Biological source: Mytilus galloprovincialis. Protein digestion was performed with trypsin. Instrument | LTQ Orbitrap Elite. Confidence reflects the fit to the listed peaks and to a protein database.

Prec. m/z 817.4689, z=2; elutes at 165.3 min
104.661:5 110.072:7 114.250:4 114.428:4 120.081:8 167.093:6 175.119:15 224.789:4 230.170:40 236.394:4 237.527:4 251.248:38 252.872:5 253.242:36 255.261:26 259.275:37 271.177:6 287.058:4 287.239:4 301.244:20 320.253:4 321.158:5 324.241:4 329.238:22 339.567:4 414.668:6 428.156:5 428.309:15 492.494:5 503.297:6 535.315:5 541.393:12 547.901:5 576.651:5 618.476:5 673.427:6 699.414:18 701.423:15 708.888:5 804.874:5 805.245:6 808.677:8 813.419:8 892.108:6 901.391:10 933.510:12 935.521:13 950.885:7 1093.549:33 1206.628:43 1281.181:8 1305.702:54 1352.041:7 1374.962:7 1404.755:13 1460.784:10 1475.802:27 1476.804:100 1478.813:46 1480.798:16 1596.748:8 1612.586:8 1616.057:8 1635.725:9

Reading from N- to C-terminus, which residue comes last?
R, that is, arginine.

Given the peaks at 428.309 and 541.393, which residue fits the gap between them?
It works out to 113.084, which fits leucine or isoleucine (L/I) (residue mass 113.084).

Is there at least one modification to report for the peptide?
Yes. Mods: a TMT 6/10/11-plex tag on the N-terminus and carbamidomethylation on C4.

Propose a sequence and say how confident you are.
[TMT6plex]-VVLC[Carbamidomethyl]FSPVGSALR (confident)

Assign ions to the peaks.
y(1)+	175.119
y(5)+	503.297
y(7)+	699.414
y(9)+	933.510
y(10)+	1093.549
y(11)+	1206.628
y(12)+	1305.702
b(1)+	329.238
b(2)+	428.309
b(3)+	541.393
b(4)+	701.423
b(6)+	935.521
y(2)-NH3+	271.177
a(1)+	301.244
a(4)+	673.427
Imm-F	120.081
whole tag	230.170

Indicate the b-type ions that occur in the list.
b1, b2, b3, b4 and b6.

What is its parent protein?
Dynein heavy chain, axonemal (MGAL_10B063050, A0A8B6DPS1), residues 2926 to 2938.

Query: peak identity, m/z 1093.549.
m/z 1093.549 corresponds to y(10)+, i.e. the last 10 residues (CFSPVGSALR), charge 1+.

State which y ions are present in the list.
y1, y5, y7, y9, y10, y11 and y12.